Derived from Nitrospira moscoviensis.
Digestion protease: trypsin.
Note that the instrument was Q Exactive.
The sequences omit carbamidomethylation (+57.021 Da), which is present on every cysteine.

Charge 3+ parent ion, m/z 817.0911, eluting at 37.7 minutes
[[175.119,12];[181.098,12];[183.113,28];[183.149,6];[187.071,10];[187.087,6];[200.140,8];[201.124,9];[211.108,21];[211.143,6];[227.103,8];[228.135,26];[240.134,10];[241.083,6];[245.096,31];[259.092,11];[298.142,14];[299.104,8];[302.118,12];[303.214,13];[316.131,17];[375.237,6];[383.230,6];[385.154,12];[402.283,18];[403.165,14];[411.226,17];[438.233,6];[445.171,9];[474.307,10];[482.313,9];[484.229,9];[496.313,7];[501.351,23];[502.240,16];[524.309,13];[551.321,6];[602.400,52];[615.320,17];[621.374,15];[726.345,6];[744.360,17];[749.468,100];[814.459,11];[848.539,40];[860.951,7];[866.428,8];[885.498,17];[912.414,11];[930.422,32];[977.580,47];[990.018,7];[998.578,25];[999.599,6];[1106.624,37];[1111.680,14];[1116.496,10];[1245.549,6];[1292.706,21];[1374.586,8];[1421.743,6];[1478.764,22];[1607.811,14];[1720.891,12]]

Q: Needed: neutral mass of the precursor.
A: From (m/z − 1.00728) × 3 we get 2448.251 Da.

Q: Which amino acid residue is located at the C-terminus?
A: K, that is, lysine.

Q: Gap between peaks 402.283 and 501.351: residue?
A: It works out to 99.068, which fits valine (V) (residue mass 99.068).

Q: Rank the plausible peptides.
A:
#1 LNPM(ox)GTVLEGEWEEVFTVVRK (prob. 0.99)

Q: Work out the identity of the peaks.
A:
749.47  y6
602.40  y5
977.58  y8
848.54  y7
1106.62  y9
245.10  internal-PM(ox)
183.11  internal-TV-H2O
228.14  b2
501.35  y4
1478.76  y12
1292.71  y10
211.11  b2-NH3
402.28  y3
316.13  internal-EW
615.32  internal-PM(ox)GTVL
403.17  internal-PM(ox)GT
1607.81  y13
303.21  y2
302.12  internal-PM(ox)G
1720.89  y14
259.09  internal-EE
187.07  internal-EG
201.12  internal-TV
445.17  internal-EWE
200.14  a2
860.95  y14²⁺
375.24  y6²⁺
241.08  internal-EE-H2O
1421.74  y11
Further peaks fit a co-eluting peptide: IPEALILAFNAPPIR [z=2] - y1 175.12, b2 211.14, b4 411.23, y4 482.31, b5 524.31, y7 814.46, y8 885.50, y9 998.58